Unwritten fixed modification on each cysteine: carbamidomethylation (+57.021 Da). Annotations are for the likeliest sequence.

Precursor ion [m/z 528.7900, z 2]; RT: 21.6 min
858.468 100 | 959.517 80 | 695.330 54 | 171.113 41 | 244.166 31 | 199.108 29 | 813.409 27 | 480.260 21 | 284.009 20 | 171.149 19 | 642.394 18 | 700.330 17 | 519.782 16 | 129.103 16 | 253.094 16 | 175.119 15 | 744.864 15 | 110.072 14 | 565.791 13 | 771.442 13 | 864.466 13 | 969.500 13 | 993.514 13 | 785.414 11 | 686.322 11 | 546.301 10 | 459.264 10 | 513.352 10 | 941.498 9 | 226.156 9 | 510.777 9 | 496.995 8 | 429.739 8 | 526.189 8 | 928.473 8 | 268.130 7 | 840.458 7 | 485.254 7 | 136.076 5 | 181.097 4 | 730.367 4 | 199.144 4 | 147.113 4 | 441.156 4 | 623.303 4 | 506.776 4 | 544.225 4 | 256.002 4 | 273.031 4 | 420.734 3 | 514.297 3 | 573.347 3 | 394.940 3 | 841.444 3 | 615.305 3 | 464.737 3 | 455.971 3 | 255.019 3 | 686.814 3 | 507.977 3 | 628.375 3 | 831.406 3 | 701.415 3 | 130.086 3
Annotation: y1 (147.113), y2 (244.166), y4 (513.352), y5 (642.394), y6 (771.442), y7 (858.468), y7^2 (429.739), y8 (959.517), y8^2 (480.260), b2 (199.108), b5 (544.225), b6 (700.330), b7 (813.409), y1-18 (129.103), y1-17 (130.086), y2-18 (226.156), y7-18 (840.458), y7-17 (841.444), y7-18^2 (420.734), y8-18 (941.498), b2-18 (181.097), b3-18 (268.130), a2 (171.113), a7 (785.414), parent-18^2 (519.782)
Hits:
* PTSEERIPK: high, 99%
Modifications: none | Elemental formula: C45H77N13O16 | Error: +4.1 ppm | Intensity explained: 59% | Cleavages seen: 8 of 8 | Source protein: Septin-9 (SEPTIN9, Q9UHD8)

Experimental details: Organism(s): Homo sapiens. Fragmentation was done with HCD.